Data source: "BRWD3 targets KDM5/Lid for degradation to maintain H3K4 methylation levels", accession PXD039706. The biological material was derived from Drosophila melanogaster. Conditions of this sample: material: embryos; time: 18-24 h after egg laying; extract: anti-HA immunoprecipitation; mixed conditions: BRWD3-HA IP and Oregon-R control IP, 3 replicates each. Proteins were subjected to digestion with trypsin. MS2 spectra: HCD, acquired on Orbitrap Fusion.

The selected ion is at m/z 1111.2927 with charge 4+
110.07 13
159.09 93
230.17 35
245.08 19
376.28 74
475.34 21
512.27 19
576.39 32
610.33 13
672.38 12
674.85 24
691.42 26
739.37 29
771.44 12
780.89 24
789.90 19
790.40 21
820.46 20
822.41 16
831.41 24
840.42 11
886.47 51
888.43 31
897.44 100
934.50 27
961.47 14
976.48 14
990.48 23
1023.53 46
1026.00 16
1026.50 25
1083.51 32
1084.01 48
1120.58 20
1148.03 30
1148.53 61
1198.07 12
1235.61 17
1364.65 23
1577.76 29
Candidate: [TMT6plex]-IEEAVDHPVEETTNWADEVAAETVGGVEDWNEDTVK[TMT6plex]
Probability: 90%
PTMs: a TMT 6/10/11-plex tag on the N-terminus and a TMT 6/10/11-plex tag on K36; Molecular formula: C187[13C]8H295N45[15N]2O71; Error: +6.5 ppm; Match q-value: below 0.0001; Observed mass: 4441.142 Da
Ion assignments: 897.44 (b14²⁺); 159.09 (imm W); 376.28 (y1); 1148.53 (b18²⁺+i); 886.47 (b6); 1084.01 (b17²⁺+i); 1023.53 (b7); 230.17 (cleaved tag); 1083.51 (b17²⁺); 576.39 (y3); 888.43 (b14-H2O²⁺); 1148.03 (b18²⁺); 1577.76 (y12); 739.37 (b11²⁺); 934.50 (y6); 691.42 (y4); 1026.50 (b16²⁺+i); 780.89 (b12-H2O²⁺); 674.85 (b10²⁺); 831.41 (b13-H2O²⁺); 990.48 (b15²⁺); 1364.65 (y9); 790.40 (b12²⁺+i); 475.34 (y2); 820.46 (y5); 1120.58 (b8); 245.08 (int. DE); 512.27 (b7²⁺); 789.90 (b12²⁺); 1235.61 (y8); 1026.00 (b16²⁺); 110.07 (imm H); 610.33 (b9²⁺); 771.44 (b5); 672.38 (b4); 840.42 (b13²⁺)